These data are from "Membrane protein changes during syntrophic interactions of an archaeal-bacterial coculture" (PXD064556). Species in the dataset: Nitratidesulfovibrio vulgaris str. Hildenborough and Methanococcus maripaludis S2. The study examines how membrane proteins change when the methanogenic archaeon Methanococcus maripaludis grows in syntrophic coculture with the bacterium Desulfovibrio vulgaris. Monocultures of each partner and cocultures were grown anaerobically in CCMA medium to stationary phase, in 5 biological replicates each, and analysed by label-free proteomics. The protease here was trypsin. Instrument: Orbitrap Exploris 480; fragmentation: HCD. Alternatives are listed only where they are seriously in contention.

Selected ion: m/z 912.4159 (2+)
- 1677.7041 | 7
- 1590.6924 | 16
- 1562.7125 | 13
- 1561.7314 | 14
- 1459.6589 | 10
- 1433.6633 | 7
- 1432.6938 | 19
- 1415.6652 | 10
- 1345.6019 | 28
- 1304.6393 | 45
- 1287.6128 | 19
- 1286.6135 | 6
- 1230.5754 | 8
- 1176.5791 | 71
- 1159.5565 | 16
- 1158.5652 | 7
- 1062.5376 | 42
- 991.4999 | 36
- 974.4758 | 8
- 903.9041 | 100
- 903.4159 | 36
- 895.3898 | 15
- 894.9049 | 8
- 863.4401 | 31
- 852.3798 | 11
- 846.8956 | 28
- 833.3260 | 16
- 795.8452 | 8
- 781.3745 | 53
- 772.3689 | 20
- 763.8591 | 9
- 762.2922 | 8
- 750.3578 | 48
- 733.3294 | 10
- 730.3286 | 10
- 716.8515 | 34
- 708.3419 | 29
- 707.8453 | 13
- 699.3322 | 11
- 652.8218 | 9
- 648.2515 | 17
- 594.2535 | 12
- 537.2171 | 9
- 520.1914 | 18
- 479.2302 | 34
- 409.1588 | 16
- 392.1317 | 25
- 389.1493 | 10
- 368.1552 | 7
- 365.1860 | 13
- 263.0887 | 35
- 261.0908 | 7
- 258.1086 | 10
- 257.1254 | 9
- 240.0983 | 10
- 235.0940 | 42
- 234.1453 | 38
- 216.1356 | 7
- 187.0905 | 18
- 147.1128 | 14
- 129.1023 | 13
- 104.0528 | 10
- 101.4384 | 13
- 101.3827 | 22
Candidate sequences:
1. MMEQQNAQIRDNMSK [0.99]
Modifications: none
Monoisotopic mass: 1822.8124 Da
Error: +2.6 ppm
Cleavages seen: 14 of 14
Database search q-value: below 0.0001
Protein match: Iron-sulfur cluster carrier protein (MMP0704, Q6LZC5)
Location: 24-38
Taxon: Methanococcus maripaludis
Precursor neutral mass: 1822.817 Da
Residues whose order the peaks leave open: none
Peak labels:
- 1677.7041 | 7 [b14]
- 1590.6924 | 16 [b13]
- 1562.7125 | 13 [n/a]
- 1561.7314 | 14 [y13]
- 1459.6589 | 10 [b12]
- 1433.6633 | 7 [n/a]
- 1432.6938 | 19 [y12]
- 1415.6652 | 10 [y12-17]
- 1345.6019 | 28 [b11]
- 1304.6393 | 45 [y11]
- 1287.6128 | 19 [y11-17]
- 1286.6135 | 6 [n/a]
- 1230.5754 | 8 [b10]
- 1176.5791 | 71 [y10]
- 1159.5565 | 16 [y10-17]
- 1158.5652 | 7 [y10-18]
- 1062.5376 | 42 [y9]
- 991.4999 | 36 [y8]
- 974.4758 | 8 [y8-17]
- 903.9041 | 100 [prec-17^2]
- 903.4159 | 36 [prec-18^2]
- 895.3898 | 15 [n/a]
- 894.9049 | 8 [n/a]
- 863.4401 | 31 [y7]
- 852.3798 | 11 [n/a]
- 846.8956 | 28 [y14^2]
- 833.3260 | 16 [b7]
- 795.8452 | 8 [b13^2]
- 781.3745 | 53 [y13^2]
- 772.3689 | 20 [y13-18^2]
- 763.8591 | 9 [n/a]
- 762.2922 | 8 [b6]
- 750.3578 | 48 [y6]
- 733.3294 | 10 [y6-17]
- 730.3286 | 10 [b12^2]
- 716.8515 | 34 [y12^2]
- 708.3419 | 29 [y12-17^2]
- 707.8453 | 13 [y12-18^2]
- 699.3322 | 11 [n/a]
- 652.8218 | 9 [y11^2]
- 648.2515 | 17 [b5]
- 594.2535 | 12 [y5]
- 537.2171 | 9 [n/a]
- 520.1914 | 18 [b4]
- 479.2302 | 34 [y4]
- 409.1588 | 16 [n/a]
- 392.1317 | 25 [b3]
- 389.1493 | 10 [internal MEQ]
- 368.1552 | 7 [n/a]
- 365.1860 | 13 [y3]
- 263.0887 | 35 [b2]
- 261.0908 | 7 [internal ME]
- 258.1086 | 10 [internal EQ]
- 257.1254 | 9 [internal QQ]
- 240.0983 | 10 [internal EQ-18]
- 235.0940 | 42 [a2]
- 234.1453 | 38 [y2]
- 216.1356 | 7 [y2-18]
- 187.0905 | 18 [n/a]
- 147.1128 | 14 [y1]
- 129.1023 | 13 [y1-18]
- 104.0528 | 10 [immonium M]
- 101.4384 | 13 [n/a]
- 101.3827 | 22 [n/a]